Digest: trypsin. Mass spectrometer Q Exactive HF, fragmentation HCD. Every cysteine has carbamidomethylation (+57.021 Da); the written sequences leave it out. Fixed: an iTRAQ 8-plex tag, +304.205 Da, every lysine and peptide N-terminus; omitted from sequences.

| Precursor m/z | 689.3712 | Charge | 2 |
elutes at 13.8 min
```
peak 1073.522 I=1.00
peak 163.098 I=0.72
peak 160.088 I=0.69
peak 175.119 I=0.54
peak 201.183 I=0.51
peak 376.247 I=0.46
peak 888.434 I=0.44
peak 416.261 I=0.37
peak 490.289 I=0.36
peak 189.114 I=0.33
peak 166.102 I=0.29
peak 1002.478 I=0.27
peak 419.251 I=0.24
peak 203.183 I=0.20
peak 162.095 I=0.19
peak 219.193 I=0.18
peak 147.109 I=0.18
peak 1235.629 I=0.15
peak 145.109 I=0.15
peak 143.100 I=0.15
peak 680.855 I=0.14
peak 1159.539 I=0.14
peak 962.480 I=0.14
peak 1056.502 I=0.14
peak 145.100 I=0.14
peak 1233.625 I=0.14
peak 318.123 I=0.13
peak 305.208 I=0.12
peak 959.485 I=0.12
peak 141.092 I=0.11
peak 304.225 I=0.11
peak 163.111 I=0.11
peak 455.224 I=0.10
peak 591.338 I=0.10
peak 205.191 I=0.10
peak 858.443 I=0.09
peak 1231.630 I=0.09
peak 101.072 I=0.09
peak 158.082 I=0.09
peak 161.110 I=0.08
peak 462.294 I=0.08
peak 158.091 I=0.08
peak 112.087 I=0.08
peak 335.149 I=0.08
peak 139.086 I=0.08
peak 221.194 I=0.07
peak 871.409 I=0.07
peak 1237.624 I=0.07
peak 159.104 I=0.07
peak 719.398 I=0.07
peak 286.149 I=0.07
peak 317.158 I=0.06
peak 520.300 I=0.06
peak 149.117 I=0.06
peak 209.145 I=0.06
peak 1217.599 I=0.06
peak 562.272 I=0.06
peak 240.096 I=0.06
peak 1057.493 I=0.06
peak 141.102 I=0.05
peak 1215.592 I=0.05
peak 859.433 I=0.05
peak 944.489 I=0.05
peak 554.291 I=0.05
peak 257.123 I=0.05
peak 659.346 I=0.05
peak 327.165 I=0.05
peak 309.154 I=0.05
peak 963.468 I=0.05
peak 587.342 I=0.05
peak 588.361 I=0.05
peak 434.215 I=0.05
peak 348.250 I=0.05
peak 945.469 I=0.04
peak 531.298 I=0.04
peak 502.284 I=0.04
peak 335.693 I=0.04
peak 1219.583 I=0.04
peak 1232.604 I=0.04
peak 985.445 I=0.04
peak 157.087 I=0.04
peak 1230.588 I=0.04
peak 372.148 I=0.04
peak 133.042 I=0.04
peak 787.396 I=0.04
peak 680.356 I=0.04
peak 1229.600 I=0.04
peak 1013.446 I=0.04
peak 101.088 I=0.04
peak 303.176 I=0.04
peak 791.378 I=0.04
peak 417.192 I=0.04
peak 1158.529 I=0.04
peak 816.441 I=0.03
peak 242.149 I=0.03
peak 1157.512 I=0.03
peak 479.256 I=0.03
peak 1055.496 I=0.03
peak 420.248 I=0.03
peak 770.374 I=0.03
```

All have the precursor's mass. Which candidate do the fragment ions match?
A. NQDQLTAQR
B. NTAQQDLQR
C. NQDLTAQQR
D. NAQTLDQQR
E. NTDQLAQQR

NTAQQDLQR, candidate B.

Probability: 99%
Assigned peaks: {"y1": 175.119, "y3": 416.261, "b1": 419.251, "precursor-NH3++": 680.855, "b6": 962.480, "y8": 959.485, "b3": 591.338, "y7": 858.443, "imm(Q)": 101.072, "y1-NH3": 158.091, "imm(R-NH3)": 112.087, "b4": 719.398, "y2-NH3": 286.149, "b2": 520.300, "y5": 659.346, "b6-NH3": 945.469, "b2-H2O": 502.284, "y6": 787.396, "precursor-H2O++": 680.356, "y2": 303.176, "y6-NH3": 770.374}